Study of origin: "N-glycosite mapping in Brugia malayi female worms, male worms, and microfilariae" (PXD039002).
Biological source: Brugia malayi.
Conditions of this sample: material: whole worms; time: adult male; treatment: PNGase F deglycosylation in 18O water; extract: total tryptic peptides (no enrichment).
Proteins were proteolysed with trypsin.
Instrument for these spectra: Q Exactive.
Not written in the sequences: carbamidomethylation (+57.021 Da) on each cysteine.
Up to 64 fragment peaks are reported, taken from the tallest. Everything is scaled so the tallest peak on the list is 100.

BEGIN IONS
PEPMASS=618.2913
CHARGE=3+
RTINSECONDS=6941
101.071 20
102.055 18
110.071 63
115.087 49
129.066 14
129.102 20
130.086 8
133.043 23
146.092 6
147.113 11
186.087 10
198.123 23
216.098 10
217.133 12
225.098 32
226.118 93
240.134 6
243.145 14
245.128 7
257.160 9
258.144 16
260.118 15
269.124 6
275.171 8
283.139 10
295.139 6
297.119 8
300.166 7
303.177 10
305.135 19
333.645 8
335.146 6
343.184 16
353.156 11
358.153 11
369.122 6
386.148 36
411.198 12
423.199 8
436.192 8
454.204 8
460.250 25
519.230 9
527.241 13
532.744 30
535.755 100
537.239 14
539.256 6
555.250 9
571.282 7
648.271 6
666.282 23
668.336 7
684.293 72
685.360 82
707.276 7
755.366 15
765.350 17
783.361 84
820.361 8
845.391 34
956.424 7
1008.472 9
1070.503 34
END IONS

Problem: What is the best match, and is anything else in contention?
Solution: HSQTTEVPQCPQGQQK
Match confidence: 0.99

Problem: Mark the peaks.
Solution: 147.11 -> y1, 275.17 -> y2, 460.25 -> y4, 685.36 -> y6, 343.18 -> y6++, 845.39 -> y7, 423.20 -> y7++, 1070.50 -> y9, 535.76 -> y9++, 225.10 -> b2, 353.16 -> b3, 454.20 -> b4, 555.25 -> b5, 684.29 -> b6, 783.36 -> b7, 1008.47 -> b9, 129.10 -> y1-H2O, 130.09 -> y1-NH3, 257.16 -> y2-H2O, 258.14 -> y2-NH3, 571.28 -> y5-NH3, 668.34 -> y6-NH3, 956.42 -> y8-NH3, 527.24 -> y9-NH3++, 335.15 -> b3-H2O, 436.19 -> b4-H2O, 537.24 -> b5-H2O, 269.12 -> b5-H2O++, 666.28 -> b6-H2O, 333.65 -> b6-H2O++, 765.35 -> b7-H2O, 755.37 -> a7, 186.09 -> int QG, 198.12 -> int PQ-CO, 216.10 -> int SQ, 226.12 -> int PQ, 283.14 -> int PQG, 386.15 -> int PQC, 411.20 -> int PQGQ, 539.26 -> int PQGQQ, 101.07 -> imm(Q), 102.06 -> imm(E), 110.07 -> imm(H), 133.04 -> imm(C(cam))

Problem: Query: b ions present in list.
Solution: b2, b3, b4, b5, b6, b7 and b9.

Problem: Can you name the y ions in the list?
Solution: y1, y2, y4, y6, y7 and y9.

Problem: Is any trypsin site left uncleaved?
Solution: No site was missed.